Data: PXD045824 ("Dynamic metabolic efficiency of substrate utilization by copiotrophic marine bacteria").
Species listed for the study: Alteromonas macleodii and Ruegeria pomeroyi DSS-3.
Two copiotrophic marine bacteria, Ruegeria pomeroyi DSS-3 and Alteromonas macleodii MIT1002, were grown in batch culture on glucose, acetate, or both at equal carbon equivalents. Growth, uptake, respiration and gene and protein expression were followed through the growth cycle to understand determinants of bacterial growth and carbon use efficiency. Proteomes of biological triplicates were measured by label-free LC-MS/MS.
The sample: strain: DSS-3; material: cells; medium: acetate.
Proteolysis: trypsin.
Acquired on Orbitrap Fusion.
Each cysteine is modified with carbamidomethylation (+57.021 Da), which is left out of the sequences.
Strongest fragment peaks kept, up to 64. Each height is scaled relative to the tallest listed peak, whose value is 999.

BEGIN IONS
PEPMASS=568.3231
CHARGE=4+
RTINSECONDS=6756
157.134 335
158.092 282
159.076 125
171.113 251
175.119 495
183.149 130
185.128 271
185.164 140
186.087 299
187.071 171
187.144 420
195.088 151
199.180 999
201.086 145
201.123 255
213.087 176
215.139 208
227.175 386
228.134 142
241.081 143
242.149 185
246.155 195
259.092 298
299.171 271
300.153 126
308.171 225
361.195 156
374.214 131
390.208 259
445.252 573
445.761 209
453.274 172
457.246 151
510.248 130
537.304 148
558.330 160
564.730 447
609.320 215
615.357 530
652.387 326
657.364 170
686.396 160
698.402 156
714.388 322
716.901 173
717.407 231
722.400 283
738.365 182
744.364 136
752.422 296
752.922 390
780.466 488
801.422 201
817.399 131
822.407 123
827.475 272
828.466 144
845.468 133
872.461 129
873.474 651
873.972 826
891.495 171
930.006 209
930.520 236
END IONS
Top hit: LLNALGGQAEGLLDRLPHQVR
Confidence: 0.90
Calculated mass: 2269.2655 Da | Precursor error: -1.0 ppm | Backbone bonds with an ion: 8 of 20 | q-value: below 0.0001 | From protein: Protein EcsC (SPO3054, Q5LNZ8) | Protein positions: 33-53 | Species: Ruegeria pomeroyi | Neutral mass: 2269.263 Da | Residues the ladder does not order: N3-A4, G6-Q8, G11-D14, R15-V20
Annotation: 158.092 y1-NH3, 175.119 y1, 199.180 a2, 227.175 b2, 228.134 int LGG, 242.149 int ALG, 299.171 int LNA, 300.153 int EGL, 453.274 y7++, 558.330 y9-H2O++, 615.357 y10-NH3++, 652.387 y11++, 716.901 y12++, 717.407 y12++ iso1, 752.422 y13++, 752.922 y13++ iso1, 873.474 y16++, 873.972 y16++ iso1, 930.006 y17++
Further peaks fit a co-eluting peptide: LALTDLAMADAGIAQAR/3 at m/z 567.64, with 185.128 b2, 246.155 y2, 374.214 y3, 445.252 y4, 686.396 y7, 801.422 y8, 872.461 y9